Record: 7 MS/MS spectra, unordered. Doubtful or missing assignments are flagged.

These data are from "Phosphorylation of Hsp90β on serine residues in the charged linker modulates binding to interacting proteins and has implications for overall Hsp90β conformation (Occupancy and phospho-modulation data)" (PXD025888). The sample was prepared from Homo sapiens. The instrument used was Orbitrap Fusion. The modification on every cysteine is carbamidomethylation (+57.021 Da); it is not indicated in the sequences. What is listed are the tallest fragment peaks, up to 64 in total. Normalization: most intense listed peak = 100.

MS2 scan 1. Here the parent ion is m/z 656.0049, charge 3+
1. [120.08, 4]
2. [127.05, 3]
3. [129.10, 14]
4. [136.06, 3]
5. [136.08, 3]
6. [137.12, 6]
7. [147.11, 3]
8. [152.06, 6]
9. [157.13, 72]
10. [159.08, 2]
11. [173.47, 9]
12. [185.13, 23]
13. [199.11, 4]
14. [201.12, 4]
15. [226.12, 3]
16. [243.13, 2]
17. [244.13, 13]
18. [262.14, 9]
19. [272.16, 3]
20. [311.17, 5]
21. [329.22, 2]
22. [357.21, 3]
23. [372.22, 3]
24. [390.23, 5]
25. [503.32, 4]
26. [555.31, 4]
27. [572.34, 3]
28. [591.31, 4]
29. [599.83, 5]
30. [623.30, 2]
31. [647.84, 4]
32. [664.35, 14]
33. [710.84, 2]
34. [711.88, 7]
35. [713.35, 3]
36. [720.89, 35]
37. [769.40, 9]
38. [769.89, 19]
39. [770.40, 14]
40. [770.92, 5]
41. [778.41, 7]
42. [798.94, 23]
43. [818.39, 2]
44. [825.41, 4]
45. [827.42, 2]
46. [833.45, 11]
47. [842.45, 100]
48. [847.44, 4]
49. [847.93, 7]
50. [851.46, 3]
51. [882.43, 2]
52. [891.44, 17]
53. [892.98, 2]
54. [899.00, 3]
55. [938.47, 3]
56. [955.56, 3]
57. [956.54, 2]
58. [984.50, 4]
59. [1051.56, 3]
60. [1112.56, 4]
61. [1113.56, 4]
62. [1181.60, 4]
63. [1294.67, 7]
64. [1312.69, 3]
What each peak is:
147.11 y1+ +K
262.14 y2+ +D
390.23 y3+ +K
503.32 y4+ +L
713.35 y11++
769.89 y12++ +L
847.93 y14++ +GV
891.44 y15++ +S
185.13 b2+ +AL
272.16 b3+ +S
129.10 y1-H2O+
244.13 y2-H2O+
372.22 y3-H2O+
572.34 y5-H3PO4+
955.56 y8-H3PO4+
599.83 y10-H3PO4++
664.35 y11-H3PO4++
720.89 y12-H3PO4++
798.94 y14-H3PO4++
842.45 y15-H3PO4++
882.43 y15-H2O++
899.00 y16-H3PO4++
311.17 b4-H2O+
1051.56 b10-H2O+
157.13 a2+
201.12 internal-LS
243.13 internal-LE
357.21 internal-LKD
Top hit: ALSGVLEQDRVQS[+79.9663]LKDK [very high]
Order not shown by the fragments: A1-L2, G4-V5, E7-S13

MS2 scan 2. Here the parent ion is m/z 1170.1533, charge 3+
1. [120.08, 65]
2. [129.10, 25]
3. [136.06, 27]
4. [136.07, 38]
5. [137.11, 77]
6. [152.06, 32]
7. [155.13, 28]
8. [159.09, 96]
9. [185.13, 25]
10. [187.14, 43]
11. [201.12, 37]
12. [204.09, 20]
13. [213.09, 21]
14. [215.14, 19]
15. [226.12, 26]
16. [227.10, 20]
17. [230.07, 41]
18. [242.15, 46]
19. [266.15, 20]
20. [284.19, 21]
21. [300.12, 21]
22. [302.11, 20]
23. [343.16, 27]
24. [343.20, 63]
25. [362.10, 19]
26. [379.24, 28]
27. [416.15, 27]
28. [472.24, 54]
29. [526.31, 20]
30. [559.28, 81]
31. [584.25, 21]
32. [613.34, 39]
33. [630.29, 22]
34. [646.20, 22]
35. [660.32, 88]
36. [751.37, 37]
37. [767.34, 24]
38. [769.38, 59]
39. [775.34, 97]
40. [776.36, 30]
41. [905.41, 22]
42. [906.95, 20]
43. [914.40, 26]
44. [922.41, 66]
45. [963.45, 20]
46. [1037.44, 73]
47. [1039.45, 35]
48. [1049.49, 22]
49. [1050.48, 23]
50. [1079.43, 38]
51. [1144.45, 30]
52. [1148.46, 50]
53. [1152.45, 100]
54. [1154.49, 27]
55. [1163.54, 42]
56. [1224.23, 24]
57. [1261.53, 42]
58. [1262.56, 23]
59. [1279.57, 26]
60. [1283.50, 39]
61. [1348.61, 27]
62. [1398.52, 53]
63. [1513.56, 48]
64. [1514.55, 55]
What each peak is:
155.13 y1+ +K[+8.0142]
242.15 y2+ +S
343.20 y3+ +T
472.24 y4+ +E
559.28 y5+ +S
660.32 y6+ +T
775.34 y7+ +D
922.41 y8+ +F
1037.44 y9+ +D
1152.45 y10+ +D
1283.50 y11+ +M
1398.52 y12+ +D
1513.56 y13+ +D
379.24 b3+ +K[+8.0142]LE
526.31 b4+ +F
613.34 b5+ +S
1079.43 b9+
1279.57 b11+ +SL
905.41 b16++
137.11 y1-H2O+
769.38 b7-H3PO4+
1148.46 b10-H2O+
1261.53 b11-H2O+
1262.56 b11-NH3+
1348.61 b12-H2O+
187.14 internal-TI-CO
201.12 internal-SL
213.09 internal-PD
215.14 internal-TI
230.07 internal-ND
300.12 internal-PDS
302.11 internal-DW
343.16 internal-IND
362.10 internal-DDM
416.15 internal-NDW
120.08 imm. F
159.09 imm. W
1514.55 y13+ M+1
Top hit: K[+8.0142]LEFSSS[+79.9663]PDSLSTINDWDDMDDFDTSETSK[+8.0142] [moderate]; or K[+8.0142]LEFSS[+79.9663]SPDSLSTINDWDDMDDFDTSETSK[+8.0142] [very low]; or K[+8.0142]LEFS[+79.9663]SSPDSLSTINDWDDMDDFDTSETSK[+8.0142] [very low]
The doubt is over which residue is modified.

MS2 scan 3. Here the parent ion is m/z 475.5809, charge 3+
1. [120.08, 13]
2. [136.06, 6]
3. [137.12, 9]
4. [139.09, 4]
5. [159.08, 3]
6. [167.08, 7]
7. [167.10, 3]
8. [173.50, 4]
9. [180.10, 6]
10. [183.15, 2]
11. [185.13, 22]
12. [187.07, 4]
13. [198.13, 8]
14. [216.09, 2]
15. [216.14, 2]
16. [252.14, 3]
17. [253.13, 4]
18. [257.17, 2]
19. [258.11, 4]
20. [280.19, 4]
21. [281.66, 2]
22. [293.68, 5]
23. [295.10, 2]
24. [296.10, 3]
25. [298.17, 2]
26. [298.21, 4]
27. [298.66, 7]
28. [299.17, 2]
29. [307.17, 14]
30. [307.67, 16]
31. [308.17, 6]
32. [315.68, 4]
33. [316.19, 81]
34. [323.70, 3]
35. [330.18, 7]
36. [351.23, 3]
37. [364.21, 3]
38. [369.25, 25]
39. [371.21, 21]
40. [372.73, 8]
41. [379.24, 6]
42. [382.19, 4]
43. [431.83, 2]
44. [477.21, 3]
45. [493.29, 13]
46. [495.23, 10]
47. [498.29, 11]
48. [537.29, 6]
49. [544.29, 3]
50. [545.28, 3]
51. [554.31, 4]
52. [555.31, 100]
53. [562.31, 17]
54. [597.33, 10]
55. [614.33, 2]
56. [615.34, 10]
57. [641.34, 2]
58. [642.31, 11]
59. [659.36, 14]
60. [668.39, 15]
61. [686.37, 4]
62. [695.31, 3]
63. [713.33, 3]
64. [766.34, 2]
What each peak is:
185.13 y1+ +R[+10.0083]
298.21 y2+ +L
369.25 y3+ +A
498.29 y4+ +E
555.31 y5+ +G
668.39 y6+ +L
379.24 b3+ +K[+8.0142]LE
493.29 b4+ +N
562.31 b5-H3PO4+
281.66 b5-H3PO4++
659.36 b6-H3PO4+
330.18 b6-H3PO4++
159.08 internal-GE-CO
187.07 internal-GE
258.11 internal-GEA
Top hit: K[+8.0142]LENS[+79.9663]PLGEALR[+10.0083] [very high]
Order not shown by the fragments: K1-E3, S5-P6

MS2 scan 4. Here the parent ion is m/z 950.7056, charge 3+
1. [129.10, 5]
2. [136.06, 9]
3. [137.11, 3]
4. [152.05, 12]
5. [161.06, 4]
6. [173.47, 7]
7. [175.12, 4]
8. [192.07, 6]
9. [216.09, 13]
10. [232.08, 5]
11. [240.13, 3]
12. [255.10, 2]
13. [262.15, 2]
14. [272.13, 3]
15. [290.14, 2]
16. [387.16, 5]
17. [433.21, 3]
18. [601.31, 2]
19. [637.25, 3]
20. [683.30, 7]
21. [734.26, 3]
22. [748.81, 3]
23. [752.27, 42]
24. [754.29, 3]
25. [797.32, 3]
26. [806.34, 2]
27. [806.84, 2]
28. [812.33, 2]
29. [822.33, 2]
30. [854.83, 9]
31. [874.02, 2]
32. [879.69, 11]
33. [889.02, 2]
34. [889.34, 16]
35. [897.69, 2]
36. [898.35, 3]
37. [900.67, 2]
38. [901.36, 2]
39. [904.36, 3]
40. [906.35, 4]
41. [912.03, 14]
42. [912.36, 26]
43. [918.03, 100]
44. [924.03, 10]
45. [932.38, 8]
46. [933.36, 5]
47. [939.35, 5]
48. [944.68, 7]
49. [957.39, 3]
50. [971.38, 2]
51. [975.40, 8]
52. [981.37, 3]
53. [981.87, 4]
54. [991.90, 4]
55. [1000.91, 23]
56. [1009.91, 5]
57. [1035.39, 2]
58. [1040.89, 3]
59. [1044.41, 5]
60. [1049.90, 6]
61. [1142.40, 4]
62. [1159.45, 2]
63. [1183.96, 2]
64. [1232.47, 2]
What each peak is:
175.12 y1+ +R
262.15 y2+ +S
433.21 y4+ +GN
683.30 y6+ +SY
812.33 y7+ +E
975.40 y8+ +Y
1142.40 y9+ +S[+79.9663]
981.37 y17++
1049.90 y18++ +H
1232.47 y21++ +YSD
912.36 y23+++ +RD
272.13 b2+ +DR
387.16 b3+ +D
637.25 b5+ +YS
752.27 b6+ +D
889.34 b7+ +H
797.32 b14++
854.83 b15++ +D
957.39 y8-H2O+
1044.41 y9-H3PO4+
1159.45 y10-H3PO4+
932.38 y17-H3PO4++
1000.91 y18-H3PO4++
1040.89 y18-H2O++
255.10 b2-NH3+
734.26 b6-H2O+
1035.39 b18-H3PO4++
918.03 p-H3PO4+++
944.68 p-H2O+++
981.87 y17++ M+1
Top hit: DRDYSDHPSGGSYRDS[+79.9663]YESYGNSR [very high]
Order not shown by the fragments: Y4-S5, P8-R14, S19-Y20, G21-N22

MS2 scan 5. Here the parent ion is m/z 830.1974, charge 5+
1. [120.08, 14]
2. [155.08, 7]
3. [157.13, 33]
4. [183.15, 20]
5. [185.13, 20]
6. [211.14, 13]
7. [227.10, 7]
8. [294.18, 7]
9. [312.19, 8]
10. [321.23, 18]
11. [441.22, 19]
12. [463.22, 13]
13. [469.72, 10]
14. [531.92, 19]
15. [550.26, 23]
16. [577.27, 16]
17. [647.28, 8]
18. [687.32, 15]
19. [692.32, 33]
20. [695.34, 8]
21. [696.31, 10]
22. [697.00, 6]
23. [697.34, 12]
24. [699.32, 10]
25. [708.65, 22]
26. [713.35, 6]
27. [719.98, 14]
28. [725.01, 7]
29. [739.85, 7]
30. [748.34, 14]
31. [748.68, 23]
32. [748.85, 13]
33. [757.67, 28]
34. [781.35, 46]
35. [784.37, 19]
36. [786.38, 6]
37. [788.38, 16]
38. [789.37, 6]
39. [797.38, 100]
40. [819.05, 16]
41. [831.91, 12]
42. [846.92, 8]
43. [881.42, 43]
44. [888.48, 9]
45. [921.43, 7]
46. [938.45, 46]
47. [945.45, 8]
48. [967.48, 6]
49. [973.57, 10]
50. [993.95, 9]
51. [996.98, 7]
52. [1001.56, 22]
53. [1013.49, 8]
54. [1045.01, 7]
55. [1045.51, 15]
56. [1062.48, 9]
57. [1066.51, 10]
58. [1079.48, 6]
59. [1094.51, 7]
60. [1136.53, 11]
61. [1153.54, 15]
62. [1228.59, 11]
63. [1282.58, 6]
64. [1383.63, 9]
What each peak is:
463.22 y5+
550.26 y6+ +S
687.32 y7+ +H
784.37 y8+ +P
881.42 y9+ +P
441.22 y9++
938.45 y10+ +G
469.72 y10++
1066.51 y11+ +Q
1153.54 y12+ +S
577.27 y12++
1282.58 y13+ +E
1383.63 y14+ +T
692.32 y14++
748.85 y15++ +L
797.38 y16++ +P
531.92 y16+++
846.92 y17++ +V
185.13 b2+ +AL
993.95 b18++
1062.48 b19++ +H
708.65 b19+++
757.67 b20+++ +F
781.35 b21+++ +A
819.05 b22+++ +L
921.43 y10-NH3+
739.85 y15-H2O++
788.38 y16-H2O++
831.91 b16-H3PO4++
1013.49 b19-H3PO4++
157.13 a2+
155.08 internal-GP
183.15 internal-PL-CO
211.14 internal-PL
227.10 internal-PE
294.18 internal-PLT-H2O
312.19 internal-PLT
120.08 imm. F
Top hit: ALSGPEPAKDNVEDRT[+79.9663]PEHFALVPLTESQGPPHSGSGSR [moderate]; or ALS[+79.9663]GPEPAKDNVEDRTPEHFALVPLTESQGPPHSGSGSR [very low]
The doubt is over which residue is modified.

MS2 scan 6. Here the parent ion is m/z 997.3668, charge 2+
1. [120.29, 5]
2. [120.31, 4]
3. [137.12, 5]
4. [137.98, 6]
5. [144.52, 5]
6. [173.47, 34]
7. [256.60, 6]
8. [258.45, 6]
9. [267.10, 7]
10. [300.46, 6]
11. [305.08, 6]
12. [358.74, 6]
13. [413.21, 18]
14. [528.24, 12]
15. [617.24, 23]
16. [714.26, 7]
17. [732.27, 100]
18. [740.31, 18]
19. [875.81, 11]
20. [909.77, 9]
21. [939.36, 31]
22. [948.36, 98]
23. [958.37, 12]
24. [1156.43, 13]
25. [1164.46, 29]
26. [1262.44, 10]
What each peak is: no assignments
Top hit: unknown

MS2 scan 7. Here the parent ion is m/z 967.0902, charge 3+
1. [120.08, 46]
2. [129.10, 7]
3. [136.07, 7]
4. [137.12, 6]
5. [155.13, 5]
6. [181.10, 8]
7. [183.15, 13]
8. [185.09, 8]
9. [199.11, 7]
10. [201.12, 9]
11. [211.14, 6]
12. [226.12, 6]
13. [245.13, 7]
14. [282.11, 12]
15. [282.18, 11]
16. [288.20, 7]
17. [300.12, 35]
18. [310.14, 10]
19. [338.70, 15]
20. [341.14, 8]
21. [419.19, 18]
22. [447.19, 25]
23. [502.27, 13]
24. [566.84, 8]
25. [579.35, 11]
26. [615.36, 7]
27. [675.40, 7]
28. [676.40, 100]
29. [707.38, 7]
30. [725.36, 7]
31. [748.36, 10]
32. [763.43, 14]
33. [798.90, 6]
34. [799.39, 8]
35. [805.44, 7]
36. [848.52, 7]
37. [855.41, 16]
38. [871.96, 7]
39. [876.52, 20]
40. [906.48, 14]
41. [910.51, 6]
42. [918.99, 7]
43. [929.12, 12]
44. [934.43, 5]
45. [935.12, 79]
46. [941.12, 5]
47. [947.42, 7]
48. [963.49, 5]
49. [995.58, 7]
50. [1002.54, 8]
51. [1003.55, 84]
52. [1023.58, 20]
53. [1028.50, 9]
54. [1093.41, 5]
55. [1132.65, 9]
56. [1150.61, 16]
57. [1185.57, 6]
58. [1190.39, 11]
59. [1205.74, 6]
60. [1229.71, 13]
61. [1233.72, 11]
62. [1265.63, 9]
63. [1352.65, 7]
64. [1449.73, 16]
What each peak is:
282.18 y2+ +PR[+10.0083]
579.35 y5+ +PSL
676.40 y6+ +P
338.70 y6++
805.44 y7+ +E
906.48 y8+ +T
1003.55 y9+ +P
502.27 y9++
1150.61 y10+ +F
1265.63 y11+ +D
1352.65 y12+ +S
1449.73 y13+ +P
725.36 y13++
798.90 y14++ +F
1190.39 b10+
934.43 p-H3PO4+++
181.10 internal-PT-H2O
183.15 internal-LP-CO
185.09 internal-PS
199.11 internal-PT
201.12 internal-SL
211.14 internal-LP
245.13 internal-FP
282.11 internal-PSD-H2O
300.12 internal-PSD
447.19 internal-FPSD
120.08 imm. F
799.39 y14++ M+1
Top hit: TS[+79.9663]FDQDSDVDIFPSDFPTEPPSLPR[+10.0083] [low]; or TSFDQDS[+79.9663]DVDIFPSDFPTEPPSLPR[+10.0083] [very low]; or T[+79.9663]SFDQDSDVDIFPSDFPTEPPSLPR[+10.0083] [very low]
The doubt is over which residue is modified.